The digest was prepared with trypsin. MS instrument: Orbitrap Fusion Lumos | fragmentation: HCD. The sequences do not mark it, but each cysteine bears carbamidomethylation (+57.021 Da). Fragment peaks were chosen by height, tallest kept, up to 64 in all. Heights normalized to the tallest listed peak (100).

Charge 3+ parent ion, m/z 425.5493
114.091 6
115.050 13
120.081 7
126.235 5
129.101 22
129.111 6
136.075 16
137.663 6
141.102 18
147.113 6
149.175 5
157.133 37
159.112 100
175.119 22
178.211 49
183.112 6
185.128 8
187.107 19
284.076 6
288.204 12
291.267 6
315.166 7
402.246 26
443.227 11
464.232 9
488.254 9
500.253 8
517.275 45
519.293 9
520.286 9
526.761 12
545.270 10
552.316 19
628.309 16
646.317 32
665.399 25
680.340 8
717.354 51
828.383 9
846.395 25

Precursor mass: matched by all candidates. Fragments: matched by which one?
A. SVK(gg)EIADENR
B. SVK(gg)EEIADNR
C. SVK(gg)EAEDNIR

C, i.e. SVK(gg)EAEDNIR. Matched b and y ion counts: 4 for A, 4 for B and 9 for C.

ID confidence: 99%
Fragment assignments: 159.112 = a2, 717.354 = y6, 517.275 = y4, 646.317 = y5, 402.246 = y3, 846.395 = y7, 175.119 = y1, 187.107 = b2, 628.309 = y5-H2O, 288.204 = y2, 443.227 = int. K(gg)EA, 828.383 = y7-H2O, 500.253 = y4-NH3, 315.166 = b5²⁺